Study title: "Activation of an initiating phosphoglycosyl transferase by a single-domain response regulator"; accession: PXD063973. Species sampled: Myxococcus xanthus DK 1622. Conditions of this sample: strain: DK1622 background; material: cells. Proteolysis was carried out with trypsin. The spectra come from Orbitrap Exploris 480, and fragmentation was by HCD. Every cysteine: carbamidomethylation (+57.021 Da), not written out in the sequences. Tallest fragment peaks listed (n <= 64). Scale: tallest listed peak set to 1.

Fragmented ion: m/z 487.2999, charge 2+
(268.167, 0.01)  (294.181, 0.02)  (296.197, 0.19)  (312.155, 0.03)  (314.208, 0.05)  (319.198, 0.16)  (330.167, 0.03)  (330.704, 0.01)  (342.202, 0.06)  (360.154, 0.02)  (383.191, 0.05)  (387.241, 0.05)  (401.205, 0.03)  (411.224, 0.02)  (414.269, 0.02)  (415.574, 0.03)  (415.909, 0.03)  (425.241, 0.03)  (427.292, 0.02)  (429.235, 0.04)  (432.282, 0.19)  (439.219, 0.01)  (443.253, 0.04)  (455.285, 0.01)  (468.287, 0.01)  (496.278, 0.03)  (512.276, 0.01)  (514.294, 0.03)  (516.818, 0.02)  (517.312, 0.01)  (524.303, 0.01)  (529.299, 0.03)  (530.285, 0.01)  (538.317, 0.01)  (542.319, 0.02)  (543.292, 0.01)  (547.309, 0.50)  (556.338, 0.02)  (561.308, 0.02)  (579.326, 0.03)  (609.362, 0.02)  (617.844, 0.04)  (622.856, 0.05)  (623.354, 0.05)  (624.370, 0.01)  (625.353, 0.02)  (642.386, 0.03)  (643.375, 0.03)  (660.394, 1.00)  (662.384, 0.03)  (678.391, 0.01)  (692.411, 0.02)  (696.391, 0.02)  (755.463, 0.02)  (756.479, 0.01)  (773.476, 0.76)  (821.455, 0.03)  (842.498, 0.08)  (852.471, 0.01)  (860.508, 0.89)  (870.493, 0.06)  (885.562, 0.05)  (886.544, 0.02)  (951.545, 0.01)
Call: LSIIDLTAK
Confidence: possible
Other possibilities: ISIIDLTAK (possible)
The sequence fits with Ile and with Leu.
Peaks accounted for (top candidate): 319.198 -> y3+ +TAK; 432.282 -> y4+ +L; 547.309 -> y5+ +D; 660.394 -> y6+ +I; 330.704 -> y6++; 773.476 -> y7+ +I; 387.241 -> y7++; 860.508 -> y8+ +S; 314.208 -> b3+ +LSI; 427.292 -> b4+ +I; 542.319 -> b5+ +D; 414.269 -> y4-H2O+; 529.299 -> y5-H2O+; 530.285 -> y5-NH3+; 642.386 -> y6-H2O+; 755.463 -> y7-H2O+; 842.498 -> y8-H2O+; 296.197 -> b3-H2O+; 524.303 -> b5-H2O+; 312.155 -> int DLT-H2O; 330.167 -> int DLT; 342.202 -> int IID; 401.205 -> int DLTA; 429.235 -> int SIID; 443.253 -> int IDLT; 455.285 -> int IIDL